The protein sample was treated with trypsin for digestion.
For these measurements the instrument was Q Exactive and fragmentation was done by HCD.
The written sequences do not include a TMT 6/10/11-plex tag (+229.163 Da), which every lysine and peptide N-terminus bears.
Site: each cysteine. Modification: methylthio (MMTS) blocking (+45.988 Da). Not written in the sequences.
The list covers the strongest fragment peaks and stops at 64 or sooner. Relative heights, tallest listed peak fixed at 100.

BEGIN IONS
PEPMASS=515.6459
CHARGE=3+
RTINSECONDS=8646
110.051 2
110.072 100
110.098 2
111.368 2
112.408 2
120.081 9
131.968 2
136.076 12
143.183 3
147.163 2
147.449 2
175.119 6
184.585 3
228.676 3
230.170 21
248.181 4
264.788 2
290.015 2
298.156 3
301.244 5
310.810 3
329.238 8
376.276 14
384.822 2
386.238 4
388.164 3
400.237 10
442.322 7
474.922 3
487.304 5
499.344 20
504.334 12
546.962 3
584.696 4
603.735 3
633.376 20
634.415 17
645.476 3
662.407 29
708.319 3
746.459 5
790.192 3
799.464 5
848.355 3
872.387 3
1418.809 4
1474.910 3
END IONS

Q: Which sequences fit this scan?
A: VLGYHLEQK - 99%

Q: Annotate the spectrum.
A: 110.072 (immonium H), 136.076 (immonium Y), 230.170 (tag ion), 301.244 (a(1)), 329.238 (b(1)), 376.276 (y(1)), 400.237 (b(5)^2+), 442.322 (b(2)), 487.304 (y(2)-NH3), 499.344 (b(3)), 504.334 (y(2)), 633.376 (y(3)), 634.415 (a(4)), 662.407 (b(4)), 746.459 (y(4)), 799.464 (b(5))

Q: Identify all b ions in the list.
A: b1, b2, b3, b4 and b5.